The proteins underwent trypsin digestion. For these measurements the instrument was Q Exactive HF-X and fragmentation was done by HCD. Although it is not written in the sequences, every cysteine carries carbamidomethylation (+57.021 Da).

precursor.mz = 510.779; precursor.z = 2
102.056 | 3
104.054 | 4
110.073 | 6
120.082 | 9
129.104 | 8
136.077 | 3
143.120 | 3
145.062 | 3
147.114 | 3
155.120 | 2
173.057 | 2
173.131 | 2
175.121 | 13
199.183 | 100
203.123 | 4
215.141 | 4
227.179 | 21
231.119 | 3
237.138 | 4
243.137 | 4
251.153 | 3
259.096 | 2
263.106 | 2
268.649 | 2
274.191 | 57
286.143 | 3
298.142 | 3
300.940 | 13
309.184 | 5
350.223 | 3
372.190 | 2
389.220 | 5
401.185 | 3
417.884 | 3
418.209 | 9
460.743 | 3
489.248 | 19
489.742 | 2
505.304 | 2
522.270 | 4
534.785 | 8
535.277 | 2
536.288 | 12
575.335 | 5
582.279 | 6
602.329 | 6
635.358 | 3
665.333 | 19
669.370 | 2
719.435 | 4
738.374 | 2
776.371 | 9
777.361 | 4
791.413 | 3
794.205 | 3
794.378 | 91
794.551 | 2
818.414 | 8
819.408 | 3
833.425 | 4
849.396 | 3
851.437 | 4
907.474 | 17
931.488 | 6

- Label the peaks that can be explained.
  175.121 = y(1) +R, 274.191 = y(2) +V, 389.220 = y(3) +D, 536.288 = y(4) +F, 268.649 = y(4)^2, 665.333 = y(5) +E, 794.378 = y(6) +E, 227.179 = b(2) +LI, 372.190 = y(3)-17, 776.371 = y(6)-18, 199.183 = a(2), 215.141 = int IE-28, 243.137 = int IE, 259.096 = int EE, 263.106 = int FD, 102.056 = imm(E), 120.082 = imm(F)

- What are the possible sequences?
  LIEEFDVR
Match confidence: confident

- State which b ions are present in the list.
  b2.

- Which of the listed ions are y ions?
  y1, y2, y3, y4, y5 and y6.

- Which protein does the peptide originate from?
  Heme ABC transporter ATP-binding protein (CKN69_12510, A0A2R8A253, Carnobacterium divergens), residues 387 to 394; the same sequence is also encoded elsewhere (other genes: 2).

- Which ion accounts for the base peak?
  The peak at m/z 199.183 is a(2): the first 2 residues (LI), charge 1+, minus CO.